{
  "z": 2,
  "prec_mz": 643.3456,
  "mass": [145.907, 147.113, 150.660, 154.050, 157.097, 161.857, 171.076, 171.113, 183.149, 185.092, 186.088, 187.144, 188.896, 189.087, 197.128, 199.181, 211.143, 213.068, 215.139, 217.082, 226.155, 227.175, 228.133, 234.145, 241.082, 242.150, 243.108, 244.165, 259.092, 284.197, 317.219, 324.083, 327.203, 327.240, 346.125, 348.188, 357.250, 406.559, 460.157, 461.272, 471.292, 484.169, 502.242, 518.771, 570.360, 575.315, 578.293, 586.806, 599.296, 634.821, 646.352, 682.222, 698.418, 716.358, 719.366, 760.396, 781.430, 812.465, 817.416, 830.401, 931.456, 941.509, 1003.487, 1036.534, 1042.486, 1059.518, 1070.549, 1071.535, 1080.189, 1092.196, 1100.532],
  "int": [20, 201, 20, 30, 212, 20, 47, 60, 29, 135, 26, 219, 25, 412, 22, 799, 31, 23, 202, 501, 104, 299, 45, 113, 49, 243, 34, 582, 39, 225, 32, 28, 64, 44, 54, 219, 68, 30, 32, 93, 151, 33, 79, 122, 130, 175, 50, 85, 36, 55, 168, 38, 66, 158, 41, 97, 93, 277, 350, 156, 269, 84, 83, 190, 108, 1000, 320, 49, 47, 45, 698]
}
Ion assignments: 1059.52 -> y11; 199.18 -> a2; 817.42 -> y8; 227.18 -> b2; 931.46 -> y9; 242.15 -> internal LGA; 284.20 -> b3; 348.19 -> y3; 147.11 -> y1; 575.32 -> y5; 646.35 -> y6; 234.15 -> y2; 1042.49 -> y11-NH3; 760.40 -> y7; 461.27 -> y4; 586.81 -> y12++; 171.11 -> internal LG; 578.29 -> y12-NH3++; 228.13 -> internal NI; 243.11 -> internal GAN; 186.09 -> internal AN
Proposed sequence: LLGANGNANINSK [confident, 99%]
Modified residues: none
Molecular formula: C53H92N18O19
Theoretical neutral mass: 1284.6786 Da
Error: -1.5 ppm
Matched intensity: 44%
Backbone bonds with an ion: 12 of 12
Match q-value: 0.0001
Protein: Jouberin (Ahi1, Q8K3E5)
Location: 331-343
Organism: Mus musculus
Order not fixed by the main ion series: none

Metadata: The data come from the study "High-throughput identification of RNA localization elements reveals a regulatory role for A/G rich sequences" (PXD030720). Organism(s): Mus musculus. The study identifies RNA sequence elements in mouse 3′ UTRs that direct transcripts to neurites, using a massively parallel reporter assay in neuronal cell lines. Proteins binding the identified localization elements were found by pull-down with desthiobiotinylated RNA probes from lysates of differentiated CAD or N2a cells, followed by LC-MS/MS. Sample conditions: material: RNA pull-down eluate from differentiated neuronal cell lysate; extract: desthiobiotinylated RNA affinity purification. Proteolysis was carried out with trypsin. MS used: Q Exactive HF. These are deconvoluted peaks, so an ion of higher charge, the precursor included, can appear at its 1+ m/z.